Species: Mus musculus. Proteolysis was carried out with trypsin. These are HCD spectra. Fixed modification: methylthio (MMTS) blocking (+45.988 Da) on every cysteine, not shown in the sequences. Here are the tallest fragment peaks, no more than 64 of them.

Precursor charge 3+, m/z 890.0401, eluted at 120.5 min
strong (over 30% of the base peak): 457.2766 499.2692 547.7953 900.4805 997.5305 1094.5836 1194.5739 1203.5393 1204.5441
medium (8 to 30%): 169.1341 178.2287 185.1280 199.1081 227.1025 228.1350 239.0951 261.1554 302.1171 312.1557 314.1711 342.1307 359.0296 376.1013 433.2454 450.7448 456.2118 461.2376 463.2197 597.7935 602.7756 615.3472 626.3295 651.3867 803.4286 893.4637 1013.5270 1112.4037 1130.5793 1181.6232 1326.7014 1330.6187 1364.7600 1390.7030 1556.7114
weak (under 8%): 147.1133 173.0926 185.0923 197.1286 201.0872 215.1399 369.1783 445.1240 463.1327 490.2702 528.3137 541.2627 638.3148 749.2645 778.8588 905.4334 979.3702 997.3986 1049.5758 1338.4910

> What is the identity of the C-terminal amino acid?
Lysine, symbol K.

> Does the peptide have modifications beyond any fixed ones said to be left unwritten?
No reportable modification.

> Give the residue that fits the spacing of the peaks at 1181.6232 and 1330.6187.
Here the gap is 148.9955, a match for cysteine (C) with methylthio (MMTS) blocking with its residue mass of 148.9969.

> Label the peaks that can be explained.
m/z 147.1133: y1
m/z 169.1341: PV-CO internal
m/z 173.0926: a2
m/z 185.0923: SP internal
m/z 197.1286: PV internal
m/z 199.1081: PE-CO internal
m/z 201.0872: b2
m/z 227.1025: PE internal
m/z 261.1554: y2
m/z 312.1557: PVD internal
m/z 342.1307: DPE internal
m/z 369.1783: GPVD internal
m/z 376.1013: PEC internal
m/z 450.7448: y9++
m/z 457.2766: y4
m/z 463.1327: PECS internal
m/z 490.2702: y10-H2O++
m/z 499.2692: y10++
m/z 528.3137: y5
m/z 541.2627: PPSTSA internal
m/z 547.7953: y11++
m/z 615.3472: y6
m/z 778.8588: y15++
m/z 803.4286: y8
m/z 900.4805: y9
m/z 979.3702: b10-H2O
m/z 997.5305: y10
m/z 1094.5836: y11
m/z 1112.4037: b11
m/z 1181.6232: y12
m/z 1330.6187: y13
m/z 1338.4910: b13
m/z 1556.7114: y15

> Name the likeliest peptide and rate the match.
{"EAYSGCSGPVDPECSPPPSTSAPVNK": 0.99}

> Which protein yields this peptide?
Actin filament-associated protein 1 (Afap1, Q80YS6), residues 245 to 270.

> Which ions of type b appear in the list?
b2, b11 and b13.